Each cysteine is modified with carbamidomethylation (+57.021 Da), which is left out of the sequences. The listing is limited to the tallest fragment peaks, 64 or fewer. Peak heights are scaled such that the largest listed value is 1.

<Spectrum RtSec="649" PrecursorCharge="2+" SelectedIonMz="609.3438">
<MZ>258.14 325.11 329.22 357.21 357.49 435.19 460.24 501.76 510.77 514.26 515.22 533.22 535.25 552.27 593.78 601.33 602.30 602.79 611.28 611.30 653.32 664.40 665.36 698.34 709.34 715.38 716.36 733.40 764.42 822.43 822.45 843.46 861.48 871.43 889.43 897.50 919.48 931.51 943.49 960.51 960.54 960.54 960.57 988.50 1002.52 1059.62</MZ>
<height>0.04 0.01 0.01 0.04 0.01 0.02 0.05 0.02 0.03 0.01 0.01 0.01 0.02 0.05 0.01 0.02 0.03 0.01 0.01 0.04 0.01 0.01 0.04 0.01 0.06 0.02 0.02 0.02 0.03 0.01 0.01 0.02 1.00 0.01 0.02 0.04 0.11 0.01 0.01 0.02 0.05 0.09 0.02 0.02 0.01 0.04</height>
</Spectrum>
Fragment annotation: y7 = 861.48; y8 = 960.54; y4 = 552.27; b4 = 357.21; y9 = 1059.62; b3 = 258.14; y5 = 665.36; y6 = 764.42; int(PVIQY) = 601.33; y4-NH3 = 535.25; a4 = 329.22
Sequences that fit: {"SAVVPVIQYNK": "confident, 99%"}
Modified residues: none
Bonds covered: 6 of 10
Order not shown by the fragments: S1-A2, Q8-K11

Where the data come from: The protease here was trypsin. Instrument used: timsTOF Pro. Fragmentation used: CID.